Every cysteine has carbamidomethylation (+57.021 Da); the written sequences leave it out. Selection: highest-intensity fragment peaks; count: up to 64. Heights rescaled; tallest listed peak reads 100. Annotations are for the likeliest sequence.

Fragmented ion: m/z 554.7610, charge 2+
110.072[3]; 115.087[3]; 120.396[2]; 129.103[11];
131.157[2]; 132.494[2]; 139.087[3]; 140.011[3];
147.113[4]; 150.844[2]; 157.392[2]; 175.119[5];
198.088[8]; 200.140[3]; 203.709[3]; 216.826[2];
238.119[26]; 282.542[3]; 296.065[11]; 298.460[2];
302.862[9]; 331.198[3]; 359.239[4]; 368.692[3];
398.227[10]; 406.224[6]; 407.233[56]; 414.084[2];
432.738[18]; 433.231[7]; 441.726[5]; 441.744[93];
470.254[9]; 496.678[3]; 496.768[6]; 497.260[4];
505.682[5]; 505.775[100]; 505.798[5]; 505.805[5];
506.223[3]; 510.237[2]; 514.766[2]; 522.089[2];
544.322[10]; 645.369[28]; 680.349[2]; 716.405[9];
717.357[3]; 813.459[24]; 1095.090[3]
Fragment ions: 147.113 y1 +K, 331.198 y3 +PS, 544.322 y5 +GR, 645.369 y6 +T, 716.405 y7 +A, 813.459 y8 +P, 407.233 y8++, 296.065 b3 +AGS[Phospho], 129.103 y1-H2O, 398.227 y8-H2O++, 441.744 y9-H3PO4++, 470.254 y10-H3PO4++, 510.237 y10-H2O++, 198.088 b3-H3PO4, 680.349 b8-H3PO4, 505.775 p-H3PO4++
Possible peptides:
1. AGS[Phospho]PATGRPSK (confidence 99%)
Modified residues: phosphorylation on S3 | Chemical formula: C42H74N15O18P | Mass error: +0.1 ppm | Share of listed intensity explained: 70% | Cleavages seen: 6 of 10 | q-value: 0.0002 | Species: Homo sapiens | Observed mass: 1107.507 Da

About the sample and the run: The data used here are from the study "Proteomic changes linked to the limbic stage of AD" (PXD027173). In terms of species, the sample is from Homo sapiens. The sample: material: brain tissue, entorhinal cortex; clinical group: Alzheimer's disease (Braak stage III-IV); extract: Fe(III)-IMAC phosphopeptide enrichment. Digest: trypsin. Mass spectrometer: Q Exactive HF. Fragmentation method: HCD.